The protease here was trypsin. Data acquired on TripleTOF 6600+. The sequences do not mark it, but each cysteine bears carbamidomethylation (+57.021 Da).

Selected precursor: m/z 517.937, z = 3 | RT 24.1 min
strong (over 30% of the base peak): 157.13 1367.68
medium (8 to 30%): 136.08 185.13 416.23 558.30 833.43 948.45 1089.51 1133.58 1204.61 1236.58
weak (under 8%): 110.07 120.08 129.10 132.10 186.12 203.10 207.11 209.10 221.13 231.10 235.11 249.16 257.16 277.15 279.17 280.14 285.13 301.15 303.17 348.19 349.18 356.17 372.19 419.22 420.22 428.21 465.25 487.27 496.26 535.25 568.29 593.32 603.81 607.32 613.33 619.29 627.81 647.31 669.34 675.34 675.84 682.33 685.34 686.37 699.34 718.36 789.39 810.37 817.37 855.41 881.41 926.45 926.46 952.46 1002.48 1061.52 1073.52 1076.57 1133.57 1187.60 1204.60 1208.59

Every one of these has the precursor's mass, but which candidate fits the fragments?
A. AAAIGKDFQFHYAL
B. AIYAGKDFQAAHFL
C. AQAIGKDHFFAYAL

Answer: B

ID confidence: 0.99
Interpreted peaks:
  132.10 y1
  279.17 y2
  416.23 y3
  487.27 y4
  558.30 y5
  686.37 y6
  833.43 y7
  948.45 y8
  1076.57 y9
  1133.58 y10
  1204.61 y11
  1367.68 y12
  185.13 b2
  348.19 b3
  669.34 y6-NH3
  1187.60 y11-NH3
  675.34 y12-H2O++
  675.84 y12-NH3++
  157.13 a2
  186.12 internal-GK
  207.11 internal-YA-CO
  209.10 internal-AH
  235.11 internal-YA
  280.14 internal-AAH
  285.13 internal-HF
  356.17 internal-AHF
  110.07 immonium H
  120.08 immonium F
  136.08 immonium Y